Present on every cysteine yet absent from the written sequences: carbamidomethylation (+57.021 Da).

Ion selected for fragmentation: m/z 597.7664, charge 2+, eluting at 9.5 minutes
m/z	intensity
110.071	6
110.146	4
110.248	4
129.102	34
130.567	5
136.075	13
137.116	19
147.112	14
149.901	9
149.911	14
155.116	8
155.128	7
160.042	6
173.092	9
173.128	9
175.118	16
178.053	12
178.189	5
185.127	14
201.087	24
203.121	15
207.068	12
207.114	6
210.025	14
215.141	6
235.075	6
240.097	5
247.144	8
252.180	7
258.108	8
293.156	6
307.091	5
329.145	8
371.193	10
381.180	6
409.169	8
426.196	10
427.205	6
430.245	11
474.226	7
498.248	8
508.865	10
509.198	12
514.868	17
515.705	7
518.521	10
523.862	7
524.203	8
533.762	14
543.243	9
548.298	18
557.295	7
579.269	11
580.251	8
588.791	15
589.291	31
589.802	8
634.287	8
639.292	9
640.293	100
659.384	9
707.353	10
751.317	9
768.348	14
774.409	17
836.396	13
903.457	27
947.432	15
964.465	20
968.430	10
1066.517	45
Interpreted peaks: 185.127 y1 +R(+10), 371.193 y3 +GE, 543.243 y5 +GD, 640.293 y6 +P, 768.348 y7 +Q, 968.430 y9 +AE, 751.317 y7-NH3, 409.169 b4-H2O, 634.287 b6-H2O, 329.145 int AEQ, 426.196 int PAEQ
Sequence: EPAEQPGDGER(+10), 99%
Calculated monoisotopic mass: 1193.5188 Da
Precursor error: -0.5 ppm
Share of listed intensity explained: 22%
Cleavages seen: 6 of 10
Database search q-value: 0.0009
Measured neutral mass: 1193.518 Da
Order taken from the database: E1-P2, A3-E4, G7-D8, G9-E10

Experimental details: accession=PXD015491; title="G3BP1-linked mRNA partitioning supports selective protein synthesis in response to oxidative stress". Organism of origin: Homo sapiens. Recorded for this sample: strain: PC-3; material: cells; extract: streptavidin pull-down of APEX-biotinylated proteins; silac mix: light empty-vector APEX control and heavy APEX-G3BP1. The proteins were cleaved with trypsin. The spectra come from Orbitrap Fusion Lumos, and fragmentation was by HCD.